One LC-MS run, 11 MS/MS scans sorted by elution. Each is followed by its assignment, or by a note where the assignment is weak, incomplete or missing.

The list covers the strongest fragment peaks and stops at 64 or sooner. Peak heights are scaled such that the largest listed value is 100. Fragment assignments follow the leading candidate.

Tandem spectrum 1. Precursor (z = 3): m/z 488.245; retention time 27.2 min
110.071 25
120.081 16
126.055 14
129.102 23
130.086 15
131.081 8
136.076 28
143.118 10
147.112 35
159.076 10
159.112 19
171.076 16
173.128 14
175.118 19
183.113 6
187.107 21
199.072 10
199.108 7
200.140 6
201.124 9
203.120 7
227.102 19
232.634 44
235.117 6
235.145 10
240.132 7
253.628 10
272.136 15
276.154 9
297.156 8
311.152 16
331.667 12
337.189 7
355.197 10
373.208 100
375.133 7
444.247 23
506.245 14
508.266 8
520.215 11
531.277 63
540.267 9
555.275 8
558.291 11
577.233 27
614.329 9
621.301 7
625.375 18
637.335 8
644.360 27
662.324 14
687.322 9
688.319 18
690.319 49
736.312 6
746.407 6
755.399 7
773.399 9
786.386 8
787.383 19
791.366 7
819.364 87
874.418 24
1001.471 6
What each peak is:
147.112	y1+
276.154	y2+
373.208	y3+
187.107	y3++
444.247	y4+
531.277	y5+
644.360	y6+
773.399	y7+
199.072	b2+
520.215	b5+
577.233	b6+
690.319	b7+
819.364	b8+
129.102	y1-H2O+
130.086	y1-NH3+
355.197	y3-H2O+
755.399	y7-H2O+
1001.471	b10-H2O+
171.076	a2+
662.324	a7+
791.366	a8+
131.081	internal-SA-CO
159.076	internal-SA
173.128	internal-LS-CO
183.113	internal-LS-H2O
199.108	internal-PE-CO
201.124	internal-LS
227.102	internal-PE
621.301	internal-PSHGLE
110.071	imm(H)
Hits:
* ES(-h2o)PSHGLELSAPEK | 30%
* ESPS(-h2o)HGLELSAPEK | 30%
* E(-h2o)SPSHGLELSAPEK | 20%
* ESPSHGLE(-h2o)LSAPEK | 5%
The fragments leave the site open.

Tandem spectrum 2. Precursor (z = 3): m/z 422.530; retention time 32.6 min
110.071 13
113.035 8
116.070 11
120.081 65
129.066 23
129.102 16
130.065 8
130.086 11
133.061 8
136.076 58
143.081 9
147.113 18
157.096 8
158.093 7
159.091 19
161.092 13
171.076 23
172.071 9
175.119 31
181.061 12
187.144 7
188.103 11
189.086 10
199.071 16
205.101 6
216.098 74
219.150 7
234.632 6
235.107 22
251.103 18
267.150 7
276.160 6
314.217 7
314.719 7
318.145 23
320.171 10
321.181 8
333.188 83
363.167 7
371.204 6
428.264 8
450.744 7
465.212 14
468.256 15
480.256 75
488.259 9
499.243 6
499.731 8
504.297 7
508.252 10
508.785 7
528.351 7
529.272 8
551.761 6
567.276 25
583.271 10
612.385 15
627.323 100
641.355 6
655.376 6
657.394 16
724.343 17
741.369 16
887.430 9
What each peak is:
175.119	y1+
504.297	y4+
641.355	y5+
321.181	y5++
887.430	y7+
551.761	y9++
251.103	b2+
158.093	y1-NH3+
499.243	y8-H2O++
499.731	y8-NH3++
110.071	imm(H)
136.076	imm(Y)
Hits:
* YSQDMHCLIR | 90%

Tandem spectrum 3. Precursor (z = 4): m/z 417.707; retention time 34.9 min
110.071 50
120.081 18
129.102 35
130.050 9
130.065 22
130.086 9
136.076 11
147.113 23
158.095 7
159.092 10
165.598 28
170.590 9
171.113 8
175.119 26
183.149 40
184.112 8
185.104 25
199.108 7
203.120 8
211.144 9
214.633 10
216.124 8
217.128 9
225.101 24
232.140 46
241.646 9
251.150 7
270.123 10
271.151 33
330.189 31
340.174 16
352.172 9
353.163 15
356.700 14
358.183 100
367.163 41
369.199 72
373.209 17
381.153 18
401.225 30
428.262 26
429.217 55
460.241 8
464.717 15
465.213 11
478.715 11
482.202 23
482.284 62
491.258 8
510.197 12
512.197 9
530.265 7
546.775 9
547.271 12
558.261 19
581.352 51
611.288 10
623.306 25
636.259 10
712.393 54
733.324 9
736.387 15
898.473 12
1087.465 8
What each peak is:
175.119	y1+
232.140	y2+
369.199	y3+
185.104	y3++
482.284	y4+
241.646	y4++
581.352	y5+
712.393	y6+
356.700	y6++
898.473	y7+
491.258	y8++
271.151	b2+
358.183	b3+
429.217	b4+
558.261	b5+
478.715	b8++
1087.465	b9+
352.172	y3-NH3+
546.775	y9-H2O++
547.271	y9-NH3++
340.174	b3-H2O+
170.590	b3-H2O++
330.189	a3+
401.225	a4+
530.265	a5+
251.150	internal-IH
270.123	internal-T(-h2o)W
110.071	imm(H)
159.092	imm(W)
Hits:
* RNSAEET(-h2o)WMVIHGR | 85%

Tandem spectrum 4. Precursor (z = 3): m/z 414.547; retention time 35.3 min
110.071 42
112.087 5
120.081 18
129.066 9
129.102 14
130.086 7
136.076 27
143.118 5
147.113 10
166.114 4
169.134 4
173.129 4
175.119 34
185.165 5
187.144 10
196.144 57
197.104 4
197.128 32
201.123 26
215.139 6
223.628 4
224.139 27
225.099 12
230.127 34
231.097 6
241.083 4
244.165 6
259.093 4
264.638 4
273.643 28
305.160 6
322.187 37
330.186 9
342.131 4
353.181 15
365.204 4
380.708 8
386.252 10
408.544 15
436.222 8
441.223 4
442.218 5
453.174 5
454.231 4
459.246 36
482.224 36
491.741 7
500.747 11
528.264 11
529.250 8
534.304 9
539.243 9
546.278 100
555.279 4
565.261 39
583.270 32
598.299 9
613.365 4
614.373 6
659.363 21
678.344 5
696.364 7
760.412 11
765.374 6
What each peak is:
175.119	y1+
322.187	y2+
459.246	y3+
230.127	y3++
546.278	y4+
273.643	y4++
659.363	y5+
330.186	y5++
760.412	y6+
380.708	y6++
436.222	y7++
500.747	y8++
482.224	b4+
583.270	b5+
305.160	y2-NH3+
442.218	y3-NH3+
528.264	y4-H2O+
529.250	y4-NH3+
264.638	y4-H2O++
491.741	y8-H2O++
224.139	b2-H2O+
353.181	b3-H2O+
565.261	b5-H2O+
678.344	b6-H2O+
765.374	b7-H2O+
454.231	a4+
555.279	a5+
408.544	p-H2O+++
173.129	internal-LS-CO
187.144	internal-TL-CO
197.104	internal-SH-CO
197.128	internal-TL-H2O
201.123	internal-LS
215.139	internal-TL
225.099	internal-SH
241.083	internal-EE(-h2o)
342.131	internal-EE(-h2o)T
110.071	imm(H)
112.087	imm(R-NH3)
120.081	imm(F)
Hits:
* QIEE(-h2o)TLSHFR | 70%
* QIE(-h2o)ETLSHFR | 15%
The fragments leave the site open.

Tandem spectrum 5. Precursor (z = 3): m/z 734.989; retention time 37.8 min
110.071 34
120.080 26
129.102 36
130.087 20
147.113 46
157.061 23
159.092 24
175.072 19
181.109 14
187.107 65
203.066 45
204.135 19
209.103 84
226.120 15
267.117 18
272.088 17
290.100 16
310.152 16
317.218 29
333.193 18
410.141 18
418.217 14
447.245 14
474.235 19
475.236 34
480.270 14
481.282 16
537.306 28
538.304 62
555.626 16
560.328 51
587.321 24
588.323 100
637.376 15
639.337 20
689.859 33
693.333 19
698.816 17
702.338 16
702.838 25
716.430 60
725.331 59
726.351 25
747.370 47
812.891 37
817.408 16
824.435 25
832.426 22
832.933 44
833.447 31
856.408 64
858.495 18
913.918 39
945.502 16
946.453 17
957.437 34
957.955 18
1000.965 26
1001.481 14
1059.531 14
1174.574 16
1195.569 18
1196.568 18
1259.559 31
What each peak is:
147.113	y1+
204.135	y2+
639.337	y14++
689.859	y15++
747.370	y16++
812.891	y17++
856.408	y18++
913.918	y19++
957.437	y20++
1000.965	y21++
203.066	b2+
290.100	b3+
129.102	y1-H2O+
130.087	y1-NH3+
187.107	y2-NH3+
333.193	y3-H2O+
272.088	b3-H2O+
175.072	a2+
120.080	imm(F)
Hits:
* SDSSDSMDTGAGSIREAGGAFGK | 90%

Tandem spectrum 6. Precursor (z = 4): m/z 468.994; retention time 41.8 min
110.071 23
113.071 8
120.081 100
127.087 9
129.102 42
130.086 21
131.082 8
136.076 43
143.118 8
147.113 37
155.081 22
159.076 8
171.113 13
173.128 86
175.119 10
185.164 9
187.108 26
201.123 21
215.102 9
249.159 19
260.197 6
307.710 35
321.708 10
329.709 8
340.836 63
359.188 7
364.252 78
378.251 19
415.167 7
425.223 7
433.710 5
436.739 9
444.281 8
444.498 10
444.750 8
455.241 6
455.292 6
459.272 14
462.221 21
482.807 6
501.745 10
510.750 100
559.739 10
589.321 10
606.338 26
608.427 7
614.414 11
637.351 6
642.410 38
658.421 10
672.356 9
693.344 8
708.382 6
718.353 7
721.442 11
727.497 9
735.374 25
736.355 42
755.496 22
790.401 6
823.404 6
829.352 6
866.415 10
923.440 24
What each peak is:
147.113	y1+
559.739	y9++
642.410	b5+
321.708	b5++
755.496	b6+
378.251	b6++
455.292	b8++
129.102	y1-H2O+
130.086	y1-NH3+
459.272	y4-H3PO4+
606.338	y5-H3PO4+
735.374	y6-H3PO4+
866.415	y7-H3PO4+
433.710	y7-H3PO4++
923.440	y8-H3PO4+
462.221	y8-H3PO4++
510.750	y9-H3PO4++
672.356	y12-H3PO4++
790.401	y13-H2O++
614.414	a5+
727.497	a6+
444.498	p-H3PO4++++
127.087	internal-PG-CO
155.081	internal-PG
415.167	internal-PGME
120.081	imm(F)
444.750	p-H3PO4++++ M+1
Hits:
* FKRPIIPGMEFS(ph)RSK | 60%
* FKRPIIPGMEFSRS(ph)K | 40%
The fragments leave the site open.

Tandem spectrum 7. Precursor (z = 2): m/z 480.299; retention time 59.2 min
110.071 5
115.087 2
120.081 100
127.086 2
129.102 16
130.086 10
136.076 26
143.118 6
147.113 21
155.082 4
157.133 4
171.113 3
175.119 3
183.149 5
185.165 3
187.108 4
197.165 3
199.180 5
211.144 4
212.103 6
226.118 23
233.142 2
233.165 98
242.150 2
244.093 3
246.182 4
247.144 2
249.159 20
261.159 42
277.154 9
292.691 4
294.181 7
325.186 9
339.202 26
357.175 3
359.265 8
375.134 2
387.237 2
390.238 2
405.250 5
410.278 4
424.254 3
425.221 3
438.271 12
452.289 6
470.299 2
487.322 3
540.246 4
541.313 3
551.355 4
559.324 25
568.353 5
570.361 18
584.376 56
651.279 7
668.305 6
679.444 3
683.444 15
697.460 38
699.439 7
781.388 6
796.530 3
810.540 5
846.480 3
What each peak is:
147.113	y1+
570.361	y5+
683.444	y6+
796.530	y7+
277.154	b2+
390.238	b3+
699.439	b6+
129.102	y1-H2O+
130.086	y1-NH3+
249.159	a2+
424.254	internal-PLVN
136.076	imm(Y)
Hits:
* YLLPLVNK | 75%

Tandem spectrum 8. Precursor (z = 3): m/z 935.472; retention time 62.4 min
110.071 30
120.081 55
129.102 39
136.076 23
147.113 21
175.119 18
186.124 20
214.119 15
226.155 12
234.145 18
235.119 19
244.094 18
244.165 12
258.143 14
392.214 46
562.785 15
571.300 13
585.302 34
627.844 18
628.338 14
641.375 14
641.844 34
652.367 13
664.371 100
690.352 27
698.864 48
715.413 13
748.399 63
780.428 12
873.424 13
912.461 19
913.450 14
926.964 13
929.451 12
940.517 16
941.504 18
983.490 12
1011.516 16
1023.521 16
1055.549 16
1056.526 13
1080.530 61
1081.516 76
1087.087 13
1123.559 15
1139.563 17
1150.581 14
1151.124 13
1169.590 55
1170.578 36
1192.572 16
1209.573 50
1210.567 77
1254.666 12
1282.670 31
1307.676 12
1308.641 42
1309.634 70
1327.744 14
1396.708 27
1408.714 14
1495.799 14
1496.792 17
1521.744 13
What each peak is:
147.113	y1+
234.145	y2+
392.214	y4+
652.367	y6+
780.428	y7+
1081.516	y10+
1210.567	y11+
1309.634	y12+
1408.714	y13+
258.143	b3+
641.375	b6+
940.517	b9+
1055.549	b10+
1169.590	b11+
585.302	b11++
1282.670	b12+
641.844	b12++
1396.708	b13+
698.864	b13++
1495.799	b14+
748.399	b14++
1150.581	b21++
129.102	y1-H2O+
690.352	b13-NH3++
186.124	internal-NV-CO
214.119	internal-NV
120.081	imm(F)
1496.792	b14+ M+1
Hits:
* SGIQVRLGEDNINVVEGN(deam)EQFISASK | 80%

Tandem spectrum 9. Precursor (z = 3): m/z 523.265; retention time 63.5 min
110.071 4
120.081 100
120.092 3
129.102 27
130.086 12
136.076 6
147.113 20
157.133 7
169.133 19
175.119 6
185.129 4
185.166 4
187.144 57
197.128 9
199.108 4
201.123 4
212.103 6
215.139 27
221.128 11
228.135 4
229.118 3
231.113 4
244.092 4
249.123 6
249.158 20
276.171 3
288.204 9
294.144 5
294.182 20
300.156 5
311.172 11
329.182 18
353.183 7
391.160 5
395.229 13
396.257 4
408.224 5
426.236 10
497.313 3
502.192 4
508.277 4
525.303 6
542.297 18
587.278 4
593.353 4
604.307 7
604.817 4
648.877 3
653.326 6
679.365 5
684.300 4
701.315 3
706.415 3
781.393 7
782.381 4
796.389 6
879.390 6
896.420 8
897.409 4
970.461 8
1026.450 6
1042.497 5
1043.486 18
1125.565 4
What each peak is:
147.113	y1+
294.182	y2+
395.229	y3+
542.297	y4+
896.420	y7+
1043.486	y8+
215.139	b2+
329.182	b3+
426.236	b4+
525.303	b5+
129.102	y1-H2O+
130.086	y1-NH3+
276.171	y2-H2O+
653.326	y5-NH3+
781.393	y6-H2O+
879.390	y7-NH3+
1026.450	y8-NH3+
197.128	b2-H2O+
311.172	b3-H2O+
408.224	b4-H2O+
508.277	b5-NH3+
187.144	a2+
212.103	internal-NP
221.128	internal-FT-CO
228.135	internal-LN
231.113	internal-FT-H2O
249.123	internal-FT
502.192	internal-FN(-nh3)EQ
120.081	imm(F)
Hits:
* TLNPVFN(-nh3)EQFTFK | 45%
* TLNPVFNEQ(-nh3)FTFK | 30%
The fragments leave the site open.

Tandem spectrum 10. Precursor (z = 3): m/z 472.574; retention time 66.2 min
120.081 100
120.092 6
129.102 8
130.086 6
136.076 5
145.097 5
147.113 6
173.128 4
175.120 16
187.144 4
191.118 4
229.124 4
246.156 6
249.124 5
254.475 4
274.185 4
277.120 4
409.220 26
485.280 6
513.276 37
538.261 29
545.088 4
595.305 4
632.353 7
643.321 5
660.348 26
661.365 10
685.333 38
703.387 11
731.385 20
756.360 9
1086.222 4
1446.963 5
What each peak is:
175.120	y1+
246.156	y2+
409.220	y3+
538.261	y4+
685.333	y5+
513.276	b4+
660.348	b5+
731.385	b6+
643.321	b5-NH3+
632.353	a5+
703.387	a6+
249.124	internal-EF-CO
277.120	internal-EF
120.081	imm(F)
136.076	imm(Y)
Hits:
* (carb)-RIAEFAFEYAR | 85%

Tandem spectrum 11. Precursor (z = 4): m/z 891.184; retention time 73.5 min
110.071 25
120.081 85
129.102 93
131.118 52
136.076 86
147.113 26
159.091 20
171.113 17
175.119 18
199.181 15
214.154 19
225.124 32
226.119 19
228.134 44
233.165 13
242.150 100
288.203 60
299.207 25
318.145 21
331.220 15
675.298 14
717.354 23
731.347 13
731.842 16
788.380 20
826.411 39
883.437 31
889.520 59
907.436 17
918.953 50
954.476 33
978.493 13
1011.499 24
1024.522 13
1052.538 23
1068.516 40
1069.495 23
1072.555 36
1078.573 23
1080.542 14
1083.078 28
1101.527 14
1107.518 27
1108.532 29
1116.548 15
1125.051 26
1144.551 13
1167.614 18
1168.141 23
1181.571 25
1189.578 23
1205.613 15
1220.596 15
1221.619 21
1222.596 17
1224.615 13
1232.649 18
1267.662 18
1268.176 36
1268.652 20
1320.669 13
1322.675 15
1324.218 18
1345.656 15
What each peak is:
175.119	y1+
331.220	y2+
1222.596	y9+
826.411	y13++
883.437	y14++
918.953	y15++
954.476	y16++
1011.499	y17++
1068.516	y18++
1125.051	y19++
1189.578	y20++
1116.548	y19-NH3++
318.145	b3-H2O+
120.081	imm(F)
136.076	imm(Y)
159.091	imm(W)
Hits:
* ATYATSDFTLLELNNAANPAFNLFW(ox)AGWDRR | 15%
* ATYATSDFTLLELNNAANPAFNLFWAGW(ox)DRR | 15%
* ATYATSDFTLLELNNAANP(ox)AFNLFWAGWDRR | 10%
The fragments leave the site open.

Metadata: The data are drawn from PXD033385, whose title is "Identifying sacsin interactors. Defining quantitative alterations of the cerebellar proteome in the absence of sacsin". The study's record names Homo sapiens and Mus musculus. Peptides were produced with trypsin as the protease. Peptide fragmentation: HCD.